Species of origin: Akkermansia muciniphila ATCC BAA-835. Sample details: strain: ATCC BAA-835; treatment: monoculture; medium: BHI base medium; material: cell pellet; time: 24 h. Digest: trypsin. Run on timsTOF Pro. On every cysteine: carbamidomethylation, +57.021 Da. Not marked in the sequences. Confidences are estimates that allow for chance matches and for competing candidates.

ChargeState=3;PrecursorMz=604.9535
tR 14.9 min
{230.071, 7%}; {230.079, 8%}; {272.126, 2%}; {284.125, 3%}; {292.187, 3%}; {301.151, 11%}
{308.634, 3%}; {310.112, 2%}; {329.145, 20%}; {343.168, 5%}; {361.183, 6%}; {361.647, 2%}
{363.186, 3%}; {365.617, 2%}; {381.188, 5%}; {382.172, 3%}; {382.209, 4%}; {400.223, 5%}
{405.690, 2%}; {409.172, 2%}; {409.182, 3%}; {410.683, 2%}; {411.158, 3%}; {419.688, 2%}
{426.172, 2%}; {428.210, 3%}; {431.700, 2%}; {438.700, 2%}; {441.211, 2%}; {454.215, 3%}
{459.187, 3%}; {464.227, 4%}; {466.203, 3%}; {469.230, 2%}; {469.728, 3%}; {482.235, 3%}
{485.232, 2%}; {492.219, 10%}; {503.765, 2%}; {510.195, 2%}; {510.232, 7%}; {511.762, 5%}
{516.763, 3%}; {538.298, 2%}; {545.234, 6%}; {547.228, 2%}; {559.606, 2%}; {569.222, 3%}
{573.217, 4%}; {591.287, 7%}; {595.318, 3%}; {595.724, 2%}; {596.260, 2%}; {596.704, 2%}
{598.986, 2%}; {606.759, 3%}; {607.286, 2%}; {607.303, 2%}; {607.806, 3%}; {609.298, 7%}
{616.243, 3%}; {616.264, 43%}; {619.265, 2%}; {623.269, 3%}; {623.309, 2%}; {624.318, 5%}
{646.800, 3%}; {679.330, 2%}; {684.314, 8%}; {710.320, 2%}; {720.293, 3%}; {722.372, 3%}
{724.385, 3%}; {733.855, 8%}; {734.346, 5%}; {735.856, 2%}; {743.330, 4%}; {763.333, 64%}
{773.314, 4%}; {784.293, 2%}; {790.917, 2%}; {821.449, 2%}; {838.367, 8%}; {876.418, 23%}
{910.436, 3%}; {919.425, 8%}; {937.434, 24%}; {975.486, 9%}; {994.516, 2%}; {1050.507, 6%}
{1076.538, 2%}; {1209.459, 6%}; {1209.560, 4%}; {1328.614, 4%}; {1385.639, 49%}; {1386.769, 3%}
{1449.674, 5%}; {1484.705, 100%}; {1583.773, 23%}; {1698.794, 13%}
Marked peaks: y3 = 361.183, y5 = 545.234, y6 = 616.264, y6++ = 308.634, y7 = 763.333, y7++ = 382.172, y8 = 876.418, y9 = 975.486, y10 = 1076.538, y11++ = 607.303, y12 = 1328.614, y13 = 1385.639, y14 = 1484.705, y15 = 1583.773, y16 = 1698.794, b3 = 230.079, b4 = 329.145, b5 = 428.210, b6 = 485.232, b9 = 838.367, b9++ = 419.688, b10 = 937.434, b10++ = 469.230, b11 = 1050.507, y3-H2O = 343.168, y4-NH3 = 459.187, y13-H2O++ = 684.314, y14-H2O++ = 733.855, y14-NH3++ = 734.346, b9-H2O++ = 410.683, b10-H2O = 919.425, b11-H2O++ = 516.763, a4 = 301.151, int(GDH) = 310.112, int(VGDH) = 409.182, int(GDHT) = 411.158, y11++ 13C = 607.806
Leading candidate: GGDVVGDHTVIFAS[Dehydrated]DGER, probability 65%; alternatively GGDVVGDHTVIFASD[Dehydrated]GER, probability 20%; alternatively GGDVVGDHTVIFASDGE[Dehydrated]R, probability 5%
These differ only in where the modification sits.
Protein match: 4-hydroxy-tetrahydrodipicolinate reductase (dapB, B2UMF1) | Residues: 186-203 | Neutral mass: 1811.839 Da